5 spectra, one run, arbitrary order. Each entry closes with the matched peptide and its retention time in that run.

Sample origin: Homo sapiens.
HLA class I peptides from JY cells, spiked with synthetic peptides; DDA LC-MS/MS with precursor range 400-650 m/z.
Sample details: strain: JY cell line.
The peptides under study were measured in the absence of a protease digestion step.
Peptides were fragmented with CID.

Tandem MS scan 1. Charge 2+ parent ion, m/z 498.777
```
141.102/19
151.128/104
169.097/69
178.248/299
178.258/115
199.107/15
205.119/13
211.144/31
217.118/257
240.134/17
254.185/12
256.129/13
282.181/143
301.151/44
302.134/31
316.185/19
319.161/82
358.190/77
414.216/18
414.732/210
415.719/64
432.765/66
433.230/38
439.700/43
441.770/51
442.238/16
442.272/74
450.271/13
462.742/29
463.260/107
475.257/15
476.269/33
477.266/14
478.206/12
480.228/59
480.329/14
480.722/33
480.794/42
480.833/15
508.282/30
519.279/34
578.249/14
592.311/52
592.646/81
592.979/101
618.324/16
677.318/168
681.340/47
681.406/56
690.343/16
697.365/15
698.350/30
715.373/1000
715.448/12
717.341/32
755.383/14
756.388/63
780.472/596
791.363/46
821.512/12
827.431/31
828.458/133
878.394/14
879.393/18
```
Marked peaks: {"y5": 618.324, "y6 +P": 715.373, "y6^2": 358.190, "y7 +L": 828.458, "y7^2": 414.732, "y8^2 +P": 463.260, "b2 +AP": 169.097, "b3 +L": 282.181, "b5 +PE": 508.282, "b8^2 +RNS": 433.230, "y5-NH3^2": 301.151, "y6-H2O": 697.365, "y6-NH3": 698.350, "a2": 141.102, "a3": 254.185}
Best candidate: APLPERNSL (0.99)
tR = 35.3 min

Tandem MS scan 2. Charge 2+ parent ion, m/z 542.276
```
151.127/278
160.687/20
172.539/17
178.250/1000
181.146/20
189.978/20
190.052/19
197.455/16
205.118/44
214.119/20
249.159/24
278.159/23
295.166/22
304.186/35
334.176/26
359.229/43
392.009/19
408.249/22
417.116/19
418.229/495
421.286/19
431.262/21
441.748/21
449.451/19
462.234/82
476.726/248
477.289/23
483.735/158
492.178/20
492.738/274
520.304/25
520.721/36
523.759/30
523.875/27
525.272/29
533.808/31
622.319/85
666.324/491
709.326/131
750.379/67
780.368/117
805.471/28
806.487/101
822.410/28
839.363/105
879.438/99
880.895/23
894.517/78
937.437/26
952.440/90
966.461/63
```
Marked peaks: {"y2 +SV": 205.118, "y3 +V": 304.186, "y4 +N": 418.229, "y6 +GF": 622.319, "y7 +Q": 750.379, "b3 +GLY": 334.176, "b4 +Q": 462.234, "b6 +GF": 666.324, "b7 +N": 780.368, "b8 +V": 879.438, "b9 +S": 966.461}
Best candidate: GLYQGFNVSV (0.99)
tR = 70.8 min

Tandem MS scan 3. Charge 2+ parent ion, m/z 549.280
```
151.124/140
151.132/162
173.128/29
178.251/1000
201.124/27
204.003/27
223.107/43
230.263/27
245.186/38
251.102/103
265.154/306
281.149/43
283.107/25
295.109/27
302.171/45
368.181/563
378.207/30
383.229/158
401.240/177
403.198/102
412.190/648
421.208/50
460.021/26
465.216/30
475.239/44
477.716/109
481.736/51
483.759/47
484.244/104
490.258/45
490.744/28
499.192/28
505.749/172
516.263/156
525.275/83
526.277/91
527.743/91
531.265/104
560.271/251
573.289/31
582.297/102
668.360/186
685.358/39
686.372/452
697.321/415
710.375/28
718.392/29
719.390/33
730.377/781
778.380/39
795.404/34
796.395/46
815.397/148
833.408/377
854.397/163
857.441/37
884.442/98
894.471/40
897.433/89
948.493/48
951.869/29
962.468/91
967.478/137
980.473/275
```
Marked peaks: {"y2 +FV": 265.154, "y3 +M[+15.9949]": 412.190, "y4 +I": 525.275, "y5 +G": 582.297, "y6 +D": 697.321, "y7 +V": 796.395, "y8 +T": 897.433, "b2 +SL": 201.124, "b3 +T": 302.171, "b4 +V": 401.240, "b5 +D": 516.263, "b6 +G": 573.289, "b7 +I": 686.372, "b8 +M[+15.9949]": 833.408, "b9 +F": 980.473, "y7-H2O": 778.380, "b4-H2O": 383.229, "b7-H2O": 668.360, "b8-H2O": 815.397, "b9-H2O": 962.468, "a2": 173.128, "internal M[+15.9949]F": 295.109, "internal GIM[+15.9949]F": 465.216}
Best candidate: SLTVDGIM[+15.9949]FV (0.99)
Likely co-fragmented peptide: SLPDFGISYV/2 at m/z 549.28, with y2 281.149, y3 368.181, b5 560.271, y6 685.358, b7 730.377
tR = 82.1 min

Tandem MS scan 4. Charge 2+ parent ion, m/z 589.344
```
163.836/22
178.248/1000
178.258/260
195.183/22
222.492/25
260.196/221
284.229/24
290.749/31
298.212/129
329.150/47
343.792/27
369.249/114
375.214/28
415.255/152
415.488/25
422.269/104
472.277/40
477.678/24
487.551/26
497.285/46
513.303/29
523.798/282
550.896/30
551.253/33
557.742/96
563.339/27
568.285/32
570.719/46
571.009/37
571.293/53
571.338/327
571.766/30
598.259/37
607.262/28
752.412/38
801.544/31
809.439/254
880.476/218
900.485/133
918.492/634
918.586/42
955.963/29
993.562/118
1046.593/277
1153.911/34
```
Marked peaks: {"y2 +KL": 260.196, "y6": 752.412, "y7 +G": 809.439, "y8 +A": 880.476, "y9 +L": 993.562, "y9^2": 497.285, "b3 +ALL": 298.212, "b4 +A": 369.249, "b6 +GS": 513.303, "b9 +EYL": 918.492, "b10 +K": 1046.593, "b10^2": 523.798, "b9-H2O": 900.485}
Best candidate: ALLAGSEYLKL (0.99)
tR = 68.5 min

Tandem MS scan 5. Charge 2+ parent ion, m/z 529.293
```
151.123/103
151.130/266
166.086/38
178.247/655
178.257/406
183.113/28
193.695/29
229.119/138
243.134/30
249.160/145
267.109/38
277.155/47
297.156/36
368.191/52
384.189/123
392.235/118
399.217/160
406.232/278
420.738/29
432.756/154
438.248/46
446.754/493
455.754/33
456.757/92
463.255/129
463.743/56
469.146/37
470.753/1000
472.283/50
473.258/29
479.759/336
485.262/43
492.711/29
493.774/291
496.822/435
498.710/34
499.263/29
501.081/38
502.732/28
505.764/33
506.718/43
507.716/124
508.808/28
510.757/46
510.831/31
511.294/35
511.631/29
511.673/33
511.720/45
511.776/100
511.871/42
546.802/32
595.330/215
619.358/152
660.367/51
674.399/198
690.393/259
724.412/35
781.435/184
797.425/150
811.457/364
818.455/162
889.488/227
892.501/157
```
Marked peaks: {"y1 +F": 166.086, "y4 +PTV": 463.255, "y5 +R": 619.358, "y6 +A": 690.393, "y7 +Q": 818.455, "y8 +A": 889.488, "y9^2 +P": 493.774, "b4": 368.191, "b6 +AR": 595.330, "b9 +PTV": 892.501, "b9^2": 446.754, "y9-NH3^2": 485.262, "internal PAQ": 297.156}
Best candidate: APAQARPTVF (0.99)
tR = 37.4 min